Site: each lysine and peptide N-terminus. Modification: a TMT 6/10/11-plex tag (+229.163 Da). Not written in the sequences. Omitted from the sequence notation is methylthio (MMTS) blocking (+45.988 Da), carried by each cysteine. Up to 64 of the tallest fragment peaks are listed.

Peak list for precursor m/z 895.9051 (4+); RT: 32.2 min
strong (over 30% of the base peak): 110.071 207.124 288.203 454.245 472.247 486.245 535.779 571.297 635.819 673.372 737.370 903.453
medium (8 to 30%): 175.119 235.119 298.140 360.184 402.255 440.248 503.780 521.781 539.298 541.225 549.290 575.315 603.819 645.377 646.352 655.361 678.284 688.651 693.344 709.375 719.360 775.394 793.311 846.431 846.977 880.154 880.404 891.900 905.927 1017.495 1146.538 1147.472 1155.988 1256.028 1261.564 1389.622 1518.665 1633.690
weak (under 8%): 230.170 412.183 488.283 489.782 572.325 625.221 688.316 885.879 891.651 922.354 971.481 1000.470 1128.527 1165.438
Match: TAM[+15.9949]STPHVAEPAENEHDEQDENGAEASAELR
Match probability: 0.99
PTMs: oxidation on M3
Calculated mass: 3579.5859 Da
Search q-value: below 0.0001
Protein match: Moesin (Msn, P26041)
Position in protein: 465-495
Precursor neutral mass: 3579.591 Da
Residues whose order the peaks leave open: T1-A2, S4-T5, P6-H7, P11-E15, A28-E29
Peak assignments:
486.245: b(7)^2
737.370: b(5)
903.453: y(9)
207.124: internal PH-28
673.372: b(5)-64
635.819: b(10)^2
535.779: b(8)^2
571.297: b(9)^2
288.203: y(2)
110.071: immonium H
1155.988: y(21)^2
1017.495: y(10)
646.352: y(6)
1146.538: y(11)
235.119: internal PH
775.394: y(7)
175.119: y(1)
1261.564: y(12)
575.315: y(5)
549.290: b(3)
541.225: internal PAENE
891.900: prec-17^4 iso1
719.360: b(5)-18
846.431: y(8)
688.651: b(17)^3 iso1
709.375: a(5)
905.927: b(15)^2
402.255: b(2)
1389.622: y(13)
1633.690: y(15)
1147.472: y(21)-17^2
1518.665: y(14)
1256.028: y(23)^2
678.284: internal PAENEH
298.140: internal AEP
688.316: b(17)^3
885.879: y(16)^2
488.283: y(4)
1000.470: y(10)-17
1128.527: y(11)-18
412.183: internal PAEN
891.651: prec-17^4
572.325: b(4)-64
971.481: b(7)
230.170: cleaved tag

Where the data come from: The specimen is from Mus musculus. Sample conditions: strain: C57BL/6J; material: quadriceps muscle; extract: TiO2 phosphopeptide enrichment (acetyl-lysine flow-through); sex: male; mixed groups: young, aged, aged + Corylin, pooled reference. Proteins were proteolysed with trypsin. Measurements were performed with Orbitrap Fusion Lumos as the instrument.